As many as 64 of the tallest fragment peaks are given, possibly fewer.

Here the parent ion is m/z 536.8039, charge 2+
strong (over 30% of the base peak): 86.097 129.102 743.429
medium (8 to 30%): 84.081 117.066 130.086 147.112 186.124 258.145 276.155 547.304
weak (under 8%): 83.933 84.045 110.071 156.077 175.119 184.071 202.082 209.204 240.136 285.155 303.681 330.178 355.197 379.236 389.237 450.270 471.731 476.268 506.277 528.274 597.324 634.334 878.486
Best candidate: [Carbamidomethyl]-SGKPVASIEK, probability 0.75; something else, probability 0.25
Measured neutral mass: 1071.593 Da
Peak labels: imm E-H2O = 84.045, imm K-NH3 = 84.081, imm L/I = 86.097, a1 = 117.066, y1-H2O = 129.102, y1-NH3 = 130.086, y1 = 147.112, b2-H2O = 184.071, int(GK) = 186.124, b2 = 202.082, y2-H2O = 258.145, y2 = 276.155, b3 = 330.178, int(PVAS) = 355.197, y3 = 389.237, y4 = 476.268, y5 = 547.304, b6 = 597.324, y7 = 743.429

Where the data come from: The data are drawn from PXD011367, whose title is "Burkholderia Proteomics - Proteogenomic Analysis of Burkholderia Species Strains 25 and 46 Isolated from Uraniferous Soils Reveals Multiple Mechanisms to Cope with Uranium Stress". The specimen is from Burkholderia sp. H5.7(2011). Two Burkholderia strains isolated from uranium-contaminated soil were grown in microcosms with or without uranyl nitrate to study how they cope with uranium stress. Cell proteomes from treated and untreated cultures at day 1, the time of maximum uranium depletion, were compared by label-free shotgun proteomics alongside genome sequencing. Sample conditions: strain: SRS-46; genome: SAMN08567954; material: cells; treatment: uranyl nitrate; dose: 1000 µM uranium; time: 1 day; medium: 4 M medium with 0.04% yeast extract. The protease here was trypsin. Acquisition instrument: Q Exactive.